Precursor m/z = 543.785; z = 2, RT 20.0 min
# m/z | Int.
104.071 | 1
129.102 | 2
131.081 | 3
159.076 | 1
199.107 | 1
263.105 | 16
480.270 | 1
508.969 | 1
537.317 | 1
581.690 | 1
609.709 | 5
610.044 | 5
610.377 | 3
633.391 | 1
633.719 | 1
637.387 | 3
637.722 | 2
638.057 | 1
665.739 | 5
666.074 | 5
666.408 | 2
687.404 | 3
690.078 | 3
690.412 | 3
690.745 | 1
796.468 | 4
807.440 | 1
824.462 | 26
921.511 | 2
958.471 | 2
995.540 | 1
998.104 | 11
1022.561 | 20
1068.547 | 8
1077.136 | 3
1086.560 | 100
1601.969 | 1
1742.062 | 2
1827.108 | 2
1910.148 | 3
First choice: KPRHPAHPM[Oxidation]
Confidence: high
Close rivals: n/a
Theoretical neutral mass: 1085.5553 Da
Share of listed intensity explained: 60%
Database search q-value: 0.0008
Protein: Plectin (PLEC, Q15149)
Residues: 932-940
Protein's organism: Homo sapiens
Neutral mass: 1085.555 Da
Stretches of unproven order: P2-A6
Explained peaks:
199.107: y2-CH4SO
263.105: y2
687.404: b6
796.468: a7
807.440: b7-NH3
824.462: b7
921.511: b8
958.471: y8
1086.560: precursor

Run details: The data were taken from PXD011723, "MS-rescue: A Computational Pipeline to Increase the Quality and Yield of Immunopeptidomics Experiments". Species sampled: Homo sapiens. Experimental condition: strain: Jurkat; material: cells; health: T-cell acute lymphoblastic leukemia; treatment: lysis with sodium deoxycholate; dose: 0.25% (w/v); extract: HLA class I immunoprecipitation (W6/32); fraction: pooled even fractions. A protease was not used on the sample before the peptides were measured. Recorded on Orbitrap Fusion Lumos.